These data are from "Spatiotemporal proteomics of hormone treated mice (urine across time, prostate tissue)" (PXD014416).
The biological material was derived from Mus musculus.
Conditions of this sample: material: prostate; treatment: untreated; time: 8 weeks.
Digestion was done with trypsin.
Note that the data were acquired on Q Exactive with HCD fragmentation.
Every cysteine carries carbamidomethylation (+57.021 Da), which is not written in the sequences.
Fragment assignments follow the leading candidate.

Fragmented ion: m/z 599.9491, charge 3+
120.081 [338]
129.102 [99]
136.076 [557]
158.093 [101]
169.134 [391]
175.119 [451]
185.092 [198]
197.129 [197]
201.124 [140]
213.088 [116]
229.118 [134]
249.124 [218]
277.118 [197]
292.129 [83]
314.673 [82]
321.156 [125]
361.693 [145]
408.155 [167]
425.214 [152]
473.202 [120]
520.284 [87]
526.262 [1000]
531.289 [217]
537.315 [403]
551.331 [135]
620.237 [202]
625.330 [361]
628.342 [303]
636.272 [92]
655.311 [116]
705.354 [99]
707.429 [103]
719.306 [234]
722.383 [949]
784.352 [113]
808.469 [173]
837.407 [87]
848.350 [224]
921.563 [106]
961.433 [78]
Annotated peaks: 175.119 = y1 | 425.214 = y3 | 526.262 = y4 | 625.330 = y5 | 722.383 = y6 | 361.693 = y6^2 | 837.407 = y7 | 213.088 = b2 | 473.202 = b4 | 620.237 = b5 | 719.306 = b6 | 848.350 = b7 | 961.433 = b8 | 158.093 = y1-NH3 | 321.156 = y2-NH3 | 705.354 = y6-NH3 | 292.129 = b3-H2O | 655.311 = b6-CH4SO | 784.352 = b7-CH4SO | 185.092 = a2 | 169.134 = internal-PV-CO | 197.129 = internal-PV | 201.124 = internal-VT | 229.118 = internal-VE | 636.272 = internal-PYM(ox)VE | 136.076 = imm Y
Putative peptide: DPPYM(ox)VELDPVTSYR
Confidence: confident
Share of listed intensity explained: 71%
Backbone bonds with an ion: 11 of 14
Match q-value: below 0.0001
Protein: Protein-glutamine gamma-glutamyltransferase 4 (Tgm4, Q8BZH1)
Position in protein: 67-81
Species: Mus musculus